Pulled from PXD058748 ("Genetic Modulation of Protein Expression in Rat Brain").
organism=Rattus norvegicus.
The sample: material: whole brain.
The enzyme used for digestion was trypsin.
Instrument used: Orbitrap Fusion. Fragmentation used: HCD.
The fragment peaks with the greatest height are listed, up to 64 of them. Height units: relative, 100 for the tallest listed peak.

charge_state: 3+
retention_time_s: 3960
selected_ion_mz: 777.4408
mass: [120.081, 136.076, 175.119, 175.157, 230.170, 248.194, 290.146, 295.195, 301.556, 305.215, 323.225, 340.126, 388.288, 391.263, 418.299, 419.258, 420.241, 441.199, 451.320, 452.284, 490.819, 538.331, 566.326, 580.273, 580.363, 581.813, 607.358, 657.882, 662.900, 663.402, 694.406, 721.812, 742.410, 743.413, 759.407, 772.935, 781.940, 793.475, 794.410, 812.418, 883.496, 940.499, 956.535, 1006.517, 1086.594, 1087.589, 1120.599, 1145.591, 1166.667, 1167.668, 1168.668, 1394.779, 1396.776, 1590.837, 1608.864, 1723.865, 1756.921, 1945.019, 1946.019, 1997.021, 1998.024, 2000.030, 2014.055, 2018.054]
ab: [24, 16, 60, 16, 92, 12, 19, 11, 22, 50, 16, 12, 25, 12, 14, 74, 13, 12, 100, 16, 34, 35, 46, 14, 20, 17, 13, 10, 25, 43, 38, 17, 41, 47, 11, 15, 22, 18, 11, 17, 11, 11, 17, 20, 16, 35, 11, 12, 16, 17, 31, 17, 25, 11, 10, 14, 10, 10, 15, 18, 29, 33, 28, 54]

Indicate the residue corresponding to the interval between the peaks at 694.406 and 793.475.
The gap comes to 99.069. The residue that fits is valine (V), residue mass 99.068.

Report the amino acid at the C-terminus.
K = lysine.

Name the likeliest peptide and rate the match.
[TMTpro]-NFPDLDRIVYVNEK[TMTpro] [confident, 99%]

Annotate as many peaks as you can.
{"y(1)": 451.32, "b(1)": 419.26, "cleaved tag": 305.22, "b(2)": 566.33, "y(3)": 694.41, "a(2)": 538.33, "y(8)(2+)": 662.90, "immonium F": 120.08, "y(2)": 580.36, "b(6)": 1006.52, "y(4)": 793.48, "y(5)": 956.54, "b(7)(2+)": 581.81, "immonium Y": 136.08, "a(1)": 391.26, "internal PDLD": 441.20, "b(7)-17": 1145.59, "b(13)(2+)": 940.50}

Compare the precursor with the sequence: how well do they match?
Error in ppm: +3.4 (calculated m/z 777.4382).

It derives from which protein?
Carboxypeptidase E (Cpe, P15087), residues 190 to 203.